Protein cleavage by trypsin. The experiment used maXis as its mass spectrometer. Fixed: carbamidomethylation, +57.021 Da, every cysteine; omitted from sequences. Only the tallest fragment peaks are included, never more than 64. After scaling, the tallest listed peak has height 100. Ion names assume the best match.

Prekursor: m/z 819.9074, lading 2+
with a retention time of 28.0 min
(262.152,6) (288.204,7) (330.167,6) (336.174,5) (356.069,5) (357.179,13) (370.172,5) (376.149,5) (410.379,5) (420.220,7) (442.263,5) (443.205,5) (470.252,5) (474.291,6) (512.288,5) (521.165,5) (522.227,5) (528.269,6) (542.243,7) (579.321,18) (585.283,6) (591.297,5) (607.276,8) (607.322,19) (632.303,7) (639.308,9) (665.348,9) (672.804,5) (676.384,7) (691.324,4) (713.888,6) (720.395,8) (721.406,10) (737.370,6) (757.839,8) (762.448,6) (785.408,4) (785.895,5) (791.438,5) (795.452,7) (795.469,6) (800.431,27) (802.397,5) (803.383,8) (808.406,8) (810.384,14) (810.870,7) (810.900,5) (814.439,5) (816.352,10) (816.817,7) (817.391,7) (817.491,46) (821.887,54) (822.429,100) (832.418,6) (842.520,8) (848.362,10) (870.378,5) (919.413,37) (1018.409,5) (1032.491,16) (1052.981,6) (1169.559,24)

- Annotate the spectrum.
  262.15 = y2+; 632.30 = y6+; 848.36 = y8+; 919.41 = y9+; 1032.49 = y10+; 1169.56 = y11+; 585.28 = y11++; 357.18 = b3+; 470.25 = b4+; 607.32 = b5+; 720.40 = b6+; 791.44 = b7+; 810.90 = precursor-H2O++

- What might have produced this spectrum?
  LENIHIAESGPSESR
Estimated probability: 99%

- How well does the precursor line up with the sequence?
  Referenced to the computed m/z of 819.9077, the error is -0.4 ppm.

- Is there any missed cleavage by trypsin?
  Missed sites: 0.